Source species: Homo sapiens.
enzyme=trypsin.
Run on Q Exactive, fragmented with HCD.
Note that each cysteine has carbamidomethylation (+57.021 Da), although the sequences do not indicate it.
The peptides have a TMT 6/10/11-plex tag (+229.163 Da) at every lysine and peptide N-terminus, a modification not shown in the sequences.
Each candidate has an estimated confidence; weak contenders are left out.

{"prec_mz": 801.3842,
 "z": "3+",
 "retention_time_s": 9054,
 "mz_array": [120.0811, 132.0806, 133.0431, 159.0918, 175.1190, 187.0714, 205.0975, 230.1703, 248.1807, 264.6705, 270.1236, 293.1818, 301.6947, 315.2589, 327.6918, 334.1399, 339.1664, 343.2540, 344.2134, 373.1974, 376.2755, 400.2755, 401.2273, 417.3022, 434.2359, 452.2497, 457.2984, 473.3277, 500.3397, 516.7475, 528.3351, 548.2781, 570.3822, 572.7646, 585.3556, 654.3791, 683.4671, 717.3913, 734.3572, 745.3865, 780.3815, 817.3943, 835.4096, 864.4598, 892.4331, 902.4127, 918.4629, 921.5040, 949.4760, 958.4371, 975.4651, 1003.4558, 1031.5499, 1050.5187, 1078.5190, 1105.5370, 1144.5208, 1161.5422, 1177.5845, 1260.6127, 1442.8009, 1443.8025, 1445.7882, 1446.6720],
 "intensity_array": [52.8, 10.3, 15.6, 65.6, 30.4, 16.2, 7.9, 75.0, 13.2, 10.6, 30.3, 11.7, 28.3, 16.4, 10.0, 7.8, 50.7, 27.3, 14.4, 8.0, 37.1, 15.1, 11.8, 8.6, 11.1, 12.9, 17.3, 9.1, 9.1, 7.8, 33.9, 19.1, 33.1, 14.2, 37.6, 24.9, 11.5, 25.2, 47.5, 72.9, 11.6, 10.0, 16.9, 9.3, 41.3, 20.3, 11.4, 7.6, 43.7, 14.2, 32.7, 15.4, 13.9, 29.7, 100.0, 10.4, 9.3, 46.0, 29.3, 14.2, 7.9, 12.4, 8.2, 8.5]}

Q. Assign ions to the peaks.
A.
- immonium F, 120.0811
- immonium C(cam), 133.0431
- immonium W, 159.0918
- y1, 175.1190
- GE internal, 187.0714
- FG internal, 205.0975
- tag ion, 230.1703
- a1, 315.2589
- FGE internal, 334.1399
- b1, 343.2540
- b2, 400.2755
- y4, 434.2359
- a3, 500.3397
- b3, 528.3351
- y5, 548.2781
- b4, 585.3556
- a5, 717.3913
- y6, 734.3572
- b5, 745.3865
- y7-H2O, 817.3943
- y7, 835.4096
- y8, 892.4331
- b7, 949.4760
- y9-CH4SO, 975.4651
- a8, 1050.5187
- b8, 1078.5190
- y10-CH4SO, 1161.5422
- b9, 1177.5845
- y11-CH4SO, 1260.6127
- y13-CH4SO, 1446.6720

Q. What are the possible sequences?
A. LGQGCFGEVWM[Oxidation]GTWNGTTR - fairly high

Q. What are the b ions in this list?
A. b1, b2, b3, b4, b5, b7, b8 and b9.

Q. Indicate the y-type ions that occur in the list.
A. y1, y4, y5, y6, y7 and y8.

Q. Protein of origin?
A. Proto-oncogene tyrosine-protein kinase Src (SRC, P12931), residues 276 to 294.